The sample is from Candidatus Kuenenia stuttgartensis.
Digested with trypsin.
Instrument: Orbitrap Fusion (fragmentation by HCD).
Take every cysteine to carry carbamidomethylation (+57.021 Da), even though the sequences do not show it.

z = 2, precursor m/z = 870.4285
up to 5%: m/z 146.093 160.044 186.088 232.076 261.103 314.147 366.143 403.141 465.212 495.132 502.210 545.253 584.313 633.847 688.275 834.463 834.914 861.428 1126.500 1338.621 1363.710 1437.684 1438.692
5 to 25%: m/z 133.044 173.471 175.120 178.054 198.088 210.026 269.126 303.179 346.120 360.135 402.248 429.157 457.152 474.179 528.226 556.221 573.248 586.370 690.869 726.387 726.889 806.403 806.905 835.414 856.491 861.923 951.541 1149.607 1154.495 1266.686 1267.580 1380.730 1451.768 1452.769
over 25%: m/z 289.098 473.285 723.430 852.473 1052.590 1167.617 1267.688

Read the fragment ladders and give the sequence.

In neutral form, the 2+ precursor at m/z 870.4285 has a mass of 1738.842 Da.

The y series goes from the C-terminus, and its starting value is water plus a proton (19.018):
y1 175.120: +156.102 = R
y2 303.179: +128.059 = Q
y3 402.248: +99.069 = V
y4 473.285: +71.037 = A
y5 586.370: +113.085 = L/I
y6 723.430: +137.060 = H
y7 852.473: +129.043 = E
y8 951.541: +99.068 = V
y9 1052.590: +101.049 = T
y10 1167.617: +115.027 = D
y11 1266.686: +99.069 = V
y12 1380.730: +114.044 = N
y13 1451.768: +71.038 = A
The whole peptide (MH+) lies 288.08 above the last y ion, matching a gap consistent with C(+57.02) + Q

From a start of one proton (1.007), the b ions read from the N-terminal end:
b(n) 289.098: +288.091 = a gap consistent with C(+57.02) + Q
b(n) 360.135: +71.037 = A
b(n) 474.179: +114.044 = N
b(n) 573.248: +99.069 = V
b(n) 688.275: +115.027 = D
b(n) 1154.495: +466.220 = residues not identified by this step
b(n) 1267.580: +113.085 = L/I
b(n) 1338.621: +71.041 = A
b(n) 1437.684: +99.063 = V
End of the b ladder to MH+ - H2O: 284.16 = a gap consistent with Q + R

Sequence with mass gaps: [288.091]ANVDTVEHLAVQR. I and L are not distinguished.

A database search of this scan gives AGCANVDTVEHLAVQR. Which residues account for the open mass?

AGC(+57.02) weighs 288.089, for the gap of 288.091.
Whole peptide: calculated 1738.842 Da, measured 1738.842.

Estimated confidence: secure
Fragment assignments: 133.044 [immonium C(cam)], 175.120 [y1], 186.088 [int AN], 232.076 [int CA], 261.103 [a3], 289.098 [b3], 303.179 [y2], 346.120 [int CAN], 360.135 [b4], 402.248 [y3], 403.141 [int GCAN], 457.152 [b5-NH3], 473.285 [y4], 474.179 [b5], 545.253 [a6], 556.221 [b6-NH3], 573.248 [b6], 584.313 [y10++], 586.370 [y5], 633.847 [y11++], 688.275 [b7], 690.869 [y12++], 723.430 [y6], 726.387 [y13++], 726.889 [y13++ isotope], 806.403 [y14++], 806.905 [y14++ isotope], 834.463 [y7-H2O], 834.914 [y15++], 852.473 [y7], 861.428 [precursor-H2O++], 861.923 [precursor-NH3++], 951.541 [y8], 1052.590 [y9], 1126.500 [a11], 1149.607 [y10-H2O], 1154.495 [b11], 1167.617 [y10], 1266.686 [y11], 1267.580 [b12], 1267.688 [y11 isotope], 1338.621 [b13], 1363.710 [y12-NH3], 1380.730 [y12], 1437.684 [b14], 1438.692 [b14 isotope], 1451.768 [y13], 1452.769 [y13 isotope]